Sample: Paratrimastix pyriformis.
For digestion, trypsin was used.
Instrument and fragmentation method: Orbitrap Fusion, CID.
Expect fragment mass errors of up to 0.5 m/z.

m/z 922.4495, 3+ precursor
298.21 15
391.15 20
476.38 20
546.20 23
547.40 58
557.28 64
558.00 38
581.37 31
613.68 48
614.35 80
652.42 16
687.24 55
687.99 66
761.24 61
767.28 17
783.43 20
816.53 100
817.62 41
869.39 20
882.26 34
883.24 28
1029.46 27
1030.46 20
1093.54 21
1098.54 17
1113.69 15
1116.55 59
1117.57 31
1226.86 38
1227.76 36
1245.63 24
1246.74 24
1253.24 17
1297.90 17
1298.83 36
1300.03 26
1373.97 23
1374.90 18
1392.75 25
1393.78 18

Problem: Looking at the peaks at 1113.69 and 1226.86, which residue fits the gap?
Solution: Gap of 113.17 observed, consistent with residue mass 113.08 for leucine or isoleucine (L/I).

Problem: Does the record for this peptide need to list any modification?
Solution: Yes. Modification(s): a TMT 6/10/11-plex tag on the N-terminus and oxidation to kynurenine on W19.

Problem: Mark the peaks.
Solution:
m/z 816.53: b6
m/z 761.24: b12^2
m/z 1116.55: y9
m/z 547.40: b3
m/z 687.24: b11^2
m/z 817.62: b6 13C
m/z 1226.86: b10
m/z 1227.76: b10 13C
m/z 882.26: y7
m/z 1117.57: y9 13C
m/z 581.37: y4
m/z 1029.46: y8
m/z 1392.75: y11
m/z 1245.63: y10
m/z 1373.97: b11
m/z 1093.54: b18^2
m/z 391.15: y3
m/z 1030.46: y8 13C
m/z 476.38: b2
m/z 869.39: b14^2
m/z 1374.90: b11 13C
m/z 1393.78: y11 13C
m/z 1098.54: y9-H2O
m/z 767.28: y6
m/z 652.42: y5
m/z 1113.69: b9

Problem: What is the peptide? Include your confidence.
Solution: [TMT6plex]-FVAPTAPEALFFESFDDAW[Trp->Kynurenin]ESR (0.85) / none of these (0.15)

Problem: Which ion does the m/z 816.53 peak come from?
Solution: Ion b6 is the peak at m/z 816.53: the first 6 residues (FVAPTA), charge 1+.

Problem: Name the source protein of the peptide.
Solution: Calnexin (PAPYR_413, A0ABQ8UVM9), residues 459 to 480.